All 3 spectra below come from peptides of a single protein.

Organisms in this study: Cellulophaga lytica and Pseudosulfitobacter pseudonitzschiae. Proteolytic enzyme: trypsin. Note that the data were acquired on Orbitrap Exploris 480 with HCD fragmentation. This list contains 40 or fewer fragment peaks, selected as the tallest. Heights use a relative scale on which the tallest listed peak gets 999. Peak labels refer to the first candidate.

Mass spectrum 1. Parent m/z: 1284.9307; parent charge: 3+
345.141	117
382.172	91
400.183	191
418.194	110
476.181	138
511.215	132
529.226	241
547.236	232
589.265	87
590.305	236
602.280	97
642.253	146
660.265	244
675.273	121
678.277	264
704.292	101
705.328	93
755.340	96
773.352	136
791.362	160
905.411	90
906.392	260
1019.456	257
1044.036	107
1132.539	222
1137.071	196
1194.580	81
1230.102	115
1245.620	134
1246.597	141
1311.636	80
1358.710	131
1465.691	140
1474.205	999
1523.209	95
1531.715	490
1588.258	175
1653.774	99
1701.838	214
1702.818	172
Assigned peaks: internal DQT 345.141; b5-H2O 400.183; b5 418.194; b6-H2O 529.226; b6 547.236; y4 590.305; b7-H2O 660.265; internal PNNYAD 675.273; b7 678.277; y5 705.328; b8-H2O 773.352; b8 791.362; y7 905.411; b9 906.392; y8 1019.456; y18++ 1044.036; y9 1132.539; y20++ 1137.071; y21++ 1194.580; y22++ 1230.102; y10 1245.620; y23++ 1311.636; y11 1358.710; b28-H2O++ 1465.691; y26++ 1474.205; y27-NH3++ 1523.209; y27++ 1531.715; y28++ 1588.258; y29++ 1653.774; y14 1701.838
ID: TTSGAEMIDPNNYADGEGLSKPMDIIINAEDQTWR [0.99]

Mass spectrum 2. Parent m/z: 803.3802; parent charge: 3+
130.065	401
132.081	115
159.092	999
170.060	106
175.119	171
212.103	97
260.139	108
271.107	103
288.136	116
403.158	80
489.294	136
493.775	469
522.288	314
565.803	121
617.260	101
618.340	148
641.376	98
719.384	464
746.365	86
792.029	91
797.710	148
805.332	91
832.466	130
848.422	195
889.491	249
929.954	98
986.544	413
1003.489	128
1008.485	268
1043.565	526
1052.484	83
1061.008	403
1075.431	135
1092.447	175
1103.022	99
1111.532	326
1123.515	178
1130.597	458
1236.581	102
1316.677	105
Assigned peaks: immonium W 159.092; y1 175.119; internal GPG 212.103; a2 260.139; b2 288.136; b3 403.158; y3 489.294; y8++ 493.775; y9++ 522.288; y10++ 565.803; y4 618.340; y5 719.384; precursor-NH3+++ 797.710; y6 832.466; y14++ 848.422; y7 889.491; y15++ 929.954; y8 986.544; y16++ 1003.489; y9 1043.565; y17-NH3++ 1052.484; y17++ 1061.008; b8-NH3 1075.431; b8 1092.447; y18-NH3++ 1103.022; y18++ 1111.532; y10 1130.597; y11 1316.677
ID: WTDFYHNQWSGPGLTEWKR [0.99]

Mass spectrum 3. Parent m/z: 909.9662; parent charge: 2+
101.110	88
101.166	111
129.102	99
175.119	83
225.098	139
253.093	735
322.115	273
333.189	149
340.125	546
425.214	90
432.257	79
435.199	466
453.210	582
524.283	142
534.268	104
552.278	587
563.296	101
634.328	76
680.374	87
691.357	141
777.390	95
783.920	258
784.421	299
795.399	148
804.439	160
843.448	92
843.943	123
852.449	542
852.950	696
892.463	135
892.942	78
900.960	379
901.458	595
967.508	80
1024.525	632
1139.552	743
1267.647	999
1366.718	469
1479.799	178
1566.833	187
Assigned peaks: y1 175.119; a2 225.098; b2 253.093; b3-H2O 322.115; y3 333.189; b3 340.125; a4 425.214; y4 432.257; b4-H2O 435.199; b4 453.210; a5 524.283; b5-H2O 534.268; b5 552.278; y5 563.296; y11++ 634.328; b6 680.374; y6 691.357; b7-H2O 777.390; y14++ 783.920; y14++ M+1 784.421; b7 795.399; y7 804.439; y15-H2O++ 843.448; y15-NH3++ 843.943; y15++ 852.449; y15++ M+1 852.950; precursor-H2O++ 900.960; precursor-NH3++ 901.458; y8 967.508; y9 1024.525; y10 1139.552; y11 1267.647; y12 1366.718; y13 1479.799; y14 1566.833
ID: DHSLVKDGYLQMVASR [0.99]

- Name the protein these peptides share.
  Beta-agarase (Celly_0445, F0R9F8, Cellulophaga lytica).

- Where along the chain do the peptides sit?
  WTDFYHNQWSGPGLTEWKR (92-110), DHSLVKDGYLQMVASR (111-126), TTSGAEMIDPNNYADGEGLSKPMDIIINAEDQTWR (261-295).

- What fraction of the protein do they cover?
  The peptides include 70 of the 329 residues of the protein (21%).